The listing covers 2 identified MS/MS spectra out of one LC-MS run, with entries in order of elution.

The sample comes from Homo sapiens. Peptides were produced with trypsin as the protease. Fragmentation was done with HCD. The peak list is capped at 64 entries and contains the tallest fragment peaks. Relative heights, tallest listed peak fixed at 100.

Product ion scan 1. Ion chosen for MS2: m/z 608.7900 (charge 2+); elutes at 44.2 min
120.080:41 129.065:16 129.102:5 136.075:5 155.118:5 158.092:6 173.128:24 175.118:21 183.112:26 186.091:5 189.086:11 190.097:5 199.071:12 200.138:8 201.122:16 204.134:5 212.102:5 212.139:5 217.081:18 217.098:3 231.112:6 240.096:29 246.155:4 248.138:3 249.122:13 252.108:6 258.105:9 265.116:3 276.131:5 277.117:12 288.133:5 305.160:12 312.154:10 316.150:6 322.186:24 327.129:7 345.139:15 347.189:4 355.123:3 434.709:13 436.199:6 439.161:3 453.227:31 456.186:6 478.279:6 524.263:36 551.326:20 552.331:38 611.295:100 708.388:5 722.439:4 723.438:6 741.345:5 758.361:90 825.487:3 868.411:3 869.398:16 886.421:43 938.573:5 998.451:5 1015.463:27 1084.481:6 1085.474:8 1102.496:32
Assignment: ISEQFSAMFR picked at isotope +1
How sure: 0.90
Close rivals: n/a
PTMs: none
Intensity explained: 71%
Backbone bonds with an ion: 9 of 9
Stretches of unproven order: none
Ion assignments: 120.080 imm F, 158.092 y1-NH3, 173.128 a2, 175.118 y1, 183.112 b2-H2O, 189.086 internal-SE-CO, 199.071 internal-SE-H2O, 201.122 b2, 217.081 internal-SE, 248.138 internal-QF-CO, 276.131 internal-QF, 305.160 y2-NH3, 312.154 b3-H2O, 322.186 y2, 327.129 internal-SEQ-H2O, 345.139 internal-SEQ, 434.709 y7-H2O 2+, 436.199 y3-NH3, 453.227 y3, 524.263 y4, 611.295 y5, 758.361 y6, 868.411 y7-H2O, 869.398 y7-NH3, 886.421 y7, 1015.463 y8, 1084.481 y9-H2O, 1085.474 y9-NH3, 1102.496 y9

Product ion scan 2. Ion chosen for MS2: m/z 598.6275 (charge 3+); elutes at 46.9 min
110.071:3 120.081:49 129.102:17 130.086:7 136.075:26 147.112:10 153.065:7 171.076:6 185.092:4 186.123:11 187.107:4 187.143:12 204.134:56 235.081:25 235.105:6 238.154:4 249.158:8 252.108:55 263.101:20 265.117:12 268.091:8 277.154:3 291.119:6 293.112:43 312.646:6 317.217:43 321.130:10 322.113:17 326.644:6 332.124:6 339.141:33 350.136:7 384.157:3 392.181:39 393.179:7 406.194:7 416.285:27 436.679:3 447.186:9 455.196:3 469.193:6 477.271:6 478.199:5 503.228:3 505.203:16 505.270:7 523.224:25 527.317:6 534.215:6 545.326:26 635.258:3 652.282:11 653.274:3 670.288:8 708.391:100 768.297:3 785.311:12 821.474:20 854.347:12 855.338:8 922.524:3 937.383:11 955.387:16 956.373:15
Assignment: NHSPSFN(+0.98)STIYEVIGK
How sure: 0.99
Close rivals: n/a
PTMs: deamidation on N7
Intensity explained: 86%
Backbone bonds with an ion: 12 of 15
Stretches of unproven order: N1-H2, P4-S5, N7-S8
Ion assignments: 110.071 imm H, 120.081 imm F, 129.102 y1-H2O, 130.086 y1-NH3, 136.075 imm Y, 147.112 y1, 185.092 internal-SP, 186.123 y2-H2O, 187.107 y2-NH3, 204.134 y2, 235.081 b2-NH3, 235.105 internal-SF, 249.158 internal-IY-CO, 252.108 b2, 263.101 internal-FN(+0.98), 265.117 internal-YE-CO, 277.154 internal-IY, 293.112 internal-YE, 317.217 y3, 321.130 b3-H2O, 322.113 b3-NH3, 326.644 b6-H2O 2+, 332.124 internal-SFN(+0.98)-H2O, 339.141 b3, 350.136 internal-SFN(+0.98), 384.157 b7-H2O 2+, 392.181 internal-YEV, 406.194 internal-IYE, 416.285 y4, 436.679 b8 2+, 447.186 internal-PSFN(+0.98), 478.199 b9-H2O 2+, 523.224 b5, 527.317 y5-H2O, 534.215 internal-PSFN(+0.98)S, 545.326 y5, 652.282 b6-H2O, 670.288 b6, 708.391 y6, 768.297 b7-NH3, 821.474 y7, 854.347 b8-H2O, 922.524 y8, 955.387 b9-H2O, 956.373 b9-NH3